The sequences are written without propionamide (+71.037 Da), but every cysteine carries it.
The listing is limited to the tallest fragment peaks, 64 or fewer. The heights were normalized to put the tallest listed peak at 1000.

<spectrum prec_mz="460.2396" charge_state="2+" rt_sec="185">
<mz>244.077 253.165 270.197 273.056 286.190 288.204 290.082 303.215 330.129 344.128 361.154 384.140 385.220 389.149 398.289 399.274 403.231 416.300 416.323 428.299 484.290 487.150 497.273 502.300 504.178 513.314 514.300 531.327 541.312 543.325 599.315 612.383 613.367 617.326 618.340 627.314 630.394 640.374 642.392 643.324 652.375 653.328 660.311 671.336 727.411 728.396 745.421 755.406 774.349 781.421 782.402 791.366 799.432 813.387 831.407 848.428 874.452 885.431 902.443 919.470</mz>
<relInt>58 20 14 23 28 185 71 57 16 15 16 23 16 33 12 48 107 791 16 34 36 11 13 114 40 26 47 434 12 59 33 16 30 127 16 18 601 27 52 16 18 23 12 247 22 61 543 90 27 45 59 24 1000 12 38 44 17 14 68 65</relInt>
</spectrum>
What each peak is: 303.22 y2 +RK | 416.30 y3 +I | 531.33 y4 +D | 630.39 y5 +V | 745.42 y6 +D | 290.08 b2 +CD | 389.15 b3 +V | 504.18 b4 +D | 286.19 y2-NH3 | 398.29 y3-H2O | 399.27 y3-NH3 | 513.31 y4-H2O | 514.30 y4-NH3 | 612.38 y5-H2O | 613.37 y5-NH3 | 727.41 y6-H2O | 728.40 y6-NH3 | 361.15 a3 | 919.47 p | 330.13 int DVD | 385.22 int DIR | 484.29 int VDIR
Candidate peptides:
* CDVDIRK (confident)
Chemical formula: C37H66N12O13S; Intensity explained: 52%; Backbone bonds with an ion: 5 of 6; Measured neutral mass: 918.465 Da; Residues whose order the peaks leave open: R6-K7

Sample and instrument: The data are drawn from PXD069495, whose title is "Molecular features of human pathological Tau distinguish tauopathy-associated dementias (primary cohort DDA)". Biological source: Homo sapiens. Recorded for this sample: material: cerebral cortex; clinical group: Alzheimer disease; extract: sarkosyl-insoluble fraction. Digestion protease: trypsin. Data acquired on timsTOF Pro.